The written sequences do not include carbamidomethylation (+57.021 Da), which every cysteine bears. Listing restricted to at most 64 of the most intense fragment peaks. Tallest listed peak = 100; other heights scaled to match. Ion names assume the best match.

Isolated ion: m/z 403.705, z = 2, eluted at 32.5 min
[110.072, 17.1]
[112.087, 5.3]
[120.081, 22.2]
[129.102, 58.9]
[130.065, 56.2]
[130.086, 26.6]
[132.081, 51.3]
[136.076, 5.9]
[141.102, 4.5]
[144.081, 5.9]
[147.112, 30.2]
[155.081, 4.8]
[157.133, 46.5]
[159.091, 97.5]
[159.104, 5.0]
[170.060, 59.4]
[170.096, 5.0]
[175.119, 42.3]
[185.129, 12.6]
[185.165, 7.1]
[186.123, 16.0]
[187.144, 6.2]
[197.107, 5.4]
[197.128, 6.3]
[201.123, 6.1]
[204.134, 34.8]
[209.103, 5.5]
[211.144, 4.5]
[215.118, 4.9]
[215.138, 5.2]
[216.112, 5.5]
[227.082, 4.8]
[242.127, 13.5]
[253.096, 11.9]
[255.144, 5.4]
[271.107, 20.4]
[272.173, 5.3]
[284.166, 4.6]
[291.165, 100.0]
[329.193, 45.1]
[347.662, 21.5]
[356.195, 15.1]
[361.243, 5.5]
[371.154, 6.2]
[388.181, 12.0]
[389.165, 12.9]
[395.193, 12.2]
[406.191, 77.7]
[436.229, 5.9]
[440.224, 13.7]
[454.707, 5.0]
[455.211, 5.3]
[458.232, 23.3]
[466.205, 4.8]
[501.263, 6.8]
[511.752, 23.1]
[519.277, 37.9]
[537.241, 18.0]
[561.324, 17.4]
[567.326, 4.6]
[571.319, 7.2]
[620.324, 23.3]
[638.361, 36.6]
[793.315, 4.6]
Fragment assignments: y1+ +K = 147.11, y2+ +G = 204.13, y3+ +S = 291.17, y4+ +N[Deamidated] = 406.19, y5+ +L = 519.28, y6+ +T = 620.32, y1-H2O+ = 129.10, y1-NH3+ = 130.09, y2-H2O+ = 186.12, y4-H2O+ = 388.18, y4-NH3+ = 389.17, y5-H2O+ = 501.26, precursor-NH3++ = 395.19, imm(W) = 159.09
Peptide: WTLN[Deamidated]SGK (confident, 99%)
Elemental formula: C36H55N9O12; Taxon: Homo sapiens; Neutral mass: 805.395 Da

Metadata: In terms of species, the sample is from Homo sapiens. The protease used was trypsin. Fragmented using HCD.